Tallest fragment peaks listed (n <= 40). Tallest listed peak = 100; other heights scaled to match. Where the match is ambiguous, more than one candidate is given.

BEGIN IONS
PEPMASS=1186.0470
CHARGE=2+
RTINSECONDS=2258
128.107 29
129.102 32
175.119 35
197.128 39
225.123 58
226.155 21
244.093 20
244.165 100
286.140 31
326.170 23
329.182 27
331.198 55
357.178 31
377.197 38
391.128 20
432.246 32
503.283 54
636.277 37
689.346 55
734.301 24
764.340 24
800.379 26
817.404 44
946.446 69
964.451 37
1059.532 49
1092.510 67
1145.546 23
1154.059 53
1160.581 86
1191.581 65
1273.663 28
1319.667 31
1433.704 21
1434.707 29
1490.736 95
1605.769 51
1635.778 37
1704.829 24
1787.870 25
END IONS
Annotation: y1 +R = 175.12; y3 +MA = 377.20; y6 +GSD = 636.28; y7 +Q = 764.34; y9 +SL = 964.45; y10 +Q = 1092.51; y11 +V = 1191.58; y12 +K = 1319.67; y13 +N = 1433.70; y14 +G = 1490.74; y15 +D = 1605.77; y16 +V = 1704.83; b3 +DGL = 286.14; b4 +A = 357.18; y9-H2O = 946.45; y17-CH4SO = 1787.87; a4 = 329.18; prec-CH4SO++ = 1154.06; internal GSDM = 391.13; y13 isotope = 1434.71
Top hit: DGLAYM[+15.9949]VDGNKVQSLQGSDMAR
ID confidence: high
Modifications: oxidation on M6
Monoisotopic mass: 2370.0944 Da
Precursor error: -6.3 ppm
Explained intensity: 49%
Cleavages seen: 14 of 21
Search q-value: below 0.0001
Precursor neutral mass: 2370.079 Da
Stretches of unproven order: D1-L3, Y5-M6, S14-L15, G17-D19, M20-A21

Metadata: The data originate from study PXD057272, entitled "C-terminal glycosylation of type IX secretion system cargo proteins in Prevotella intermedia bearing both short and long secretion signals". Sample: Prevotella intermedia ATCC 25611 = DSM 20706. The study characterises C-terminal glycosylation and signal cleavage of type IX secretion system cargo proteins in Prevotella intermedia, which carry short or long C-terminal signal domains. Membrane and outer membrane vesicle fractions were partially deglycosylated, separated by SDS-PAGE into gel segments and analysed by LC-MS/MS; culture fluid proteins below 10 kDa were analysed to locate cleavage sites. Experimental condition: strain: ATCC 25611; medium: brain-heart infusion and tryptic soy broth with hemin, vitamin K and cysteine; time: 24 h growth. Digestion protease: trypsin. The data come from Orbitrap Fusion Lumos.